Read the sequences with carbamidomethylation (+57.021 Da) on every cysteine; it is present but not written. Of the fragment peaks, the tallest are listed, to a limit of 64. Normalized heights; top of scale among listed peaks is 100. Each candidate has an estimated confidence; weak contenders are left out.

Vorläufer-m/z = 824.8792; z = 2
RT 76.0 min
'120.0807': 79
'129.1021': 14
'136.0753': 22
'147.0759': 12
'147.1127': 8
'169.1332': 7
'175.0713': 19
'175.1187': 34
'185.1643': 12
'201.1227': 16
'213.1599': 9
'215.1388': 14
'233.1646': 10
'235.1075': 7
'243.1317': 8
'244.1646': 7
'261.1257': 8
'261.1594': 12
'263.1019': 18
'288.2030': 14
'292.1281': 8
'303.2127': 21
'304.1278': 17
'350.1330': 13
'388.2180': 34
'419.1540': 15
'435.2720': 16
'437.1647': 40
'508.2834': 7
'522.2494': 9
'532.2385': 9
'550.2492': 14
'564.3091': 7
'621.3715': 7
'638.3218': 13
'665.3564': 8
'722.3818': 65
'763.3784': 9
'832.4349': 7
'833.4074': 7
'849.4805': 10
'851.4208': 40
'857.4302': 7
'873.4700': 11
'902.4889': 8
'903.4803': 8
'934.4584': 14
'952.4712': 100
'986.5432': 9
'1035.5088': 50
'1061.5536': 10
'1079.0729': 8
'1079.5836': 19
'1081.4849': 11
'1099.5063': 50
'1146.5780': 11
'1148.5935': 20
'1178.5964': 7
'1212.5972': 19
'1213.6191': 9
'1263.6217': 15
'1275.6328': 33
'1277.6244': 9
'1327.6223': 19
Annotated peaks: 175.1187 (y1), 288.2030 (y2), 435.2720 (y3), 564.3091 (y4), 665.3564 (y5), 722.3818 (y6), 851.4208 (y7), 952.4712 (y8), 1099.5063 (y9), 1212.5972 (y10), 1327.6223 (y11), 175.0713 (b2), 437.1647 (b4), 550.2492 (b5), 833.4074 (y7-H2O), 934.4584 (y8-H2O), 1035.5088 (y9-CH4SO), 1081.4849 (y9-H2O), 1148.5935 (y10-CH4SO), 1263.6217 (y11-CH4SO), 304.1278 (b3-H2O), 419.1540 (b4-H2O), 532.2385 (b5-H2O), 147.0759 (a2), 233.1646 (internal FL-CO), 235.1075 (internal SF), 261.1257 (internal LM(ox)), 261.1594 (internal FL), 263.1019 (internal FD), 350.1330 (internal SFD), 120.0807 (immonium F)
Suggested sequence: SSFDLM(ox)TEGTEFLR
Posterior probability: 99%
PTMs: oxidation on M6; Molecular formula: C71H109N17O26S; Mass error: -0.7 ppm; Share of listed intensity explained: 66%; Cleavages seen: 12 of 13; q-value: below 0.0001; Observed mass: 1647.744 Da; Residues the ladder does not order: none

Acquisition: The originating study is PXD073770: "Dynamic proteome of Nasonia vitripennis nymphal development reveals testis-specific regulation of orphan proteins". Taxonomy: Nasonia vitripennis. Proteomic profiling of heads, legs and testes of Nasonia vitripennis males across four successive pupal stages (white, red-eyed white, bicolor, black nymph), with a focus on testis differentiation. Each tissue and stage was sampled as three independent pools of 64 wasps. For digestion, trypsin was used. Acquisition was done on Q Exactive HF.